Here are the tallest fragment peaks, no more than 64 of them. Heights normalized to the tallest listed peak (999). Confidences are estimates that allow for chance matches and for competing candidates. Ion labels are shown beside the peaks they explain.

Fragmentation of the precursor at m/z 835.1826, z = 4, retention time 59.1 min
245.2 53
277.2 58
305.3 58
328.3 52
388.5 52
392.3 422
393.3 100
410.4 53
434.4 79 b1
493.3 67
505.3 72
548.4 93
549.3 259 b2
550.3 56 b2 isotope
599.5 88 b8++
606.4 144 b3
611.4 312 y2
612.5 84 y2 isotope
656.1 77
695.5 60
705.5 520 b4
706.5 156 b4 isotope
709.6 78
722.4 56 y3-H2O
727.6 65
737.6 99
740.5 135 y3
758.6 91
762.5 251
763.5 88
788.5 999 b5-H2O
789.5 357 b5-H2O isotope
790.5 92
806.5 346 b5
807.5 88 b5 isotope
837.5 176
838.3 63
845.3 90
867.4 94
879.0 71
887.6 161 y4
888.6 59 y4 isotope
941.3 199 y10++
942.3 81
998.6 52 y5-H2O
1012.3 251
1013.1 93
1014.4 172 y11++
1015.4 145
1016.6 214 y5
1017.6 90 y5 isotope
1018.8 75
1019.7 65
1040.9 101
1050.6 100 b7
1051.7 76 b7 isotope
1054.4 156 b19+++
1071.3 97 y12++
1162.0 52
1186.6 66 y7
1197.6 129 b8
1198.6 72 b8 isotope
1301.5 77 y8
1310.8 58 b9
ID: [iTRAQ8plex]-EDGVTPFM[Oxidation]IFFK[iTRAQ8plex]DGLEM[Oxidation]EK[iTRAQ8plex]C[Carbamidomethyl]
How sure: 90%
Modified residues: an iTRAQ 8-plex tag on the N-terminus, oxidation on M8, an iTRAQ 8-plex tag on K12, oxidation on M17, an iTRAQ 8-plex tag on K19 and carbamidomethylation on C20 | Precursor mass error: +4.9 ppm | Bond coverage: 16 of 19 | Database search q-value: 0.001 | Order taken from the database: P6-F7, F11-K12, G14-L15

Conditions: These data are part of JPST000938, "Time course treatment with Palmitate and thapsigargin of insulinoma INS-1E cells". The sample derives from Rattus rattus. The sample: material: INS-1E insulinoma cells; strain: INS-1E. For digestion, trypsin was used. Instrument: LTQ Orbitrap Velos; fragmentation: CID. Fragment masses are of low resolution, good to about 0.5 m/z.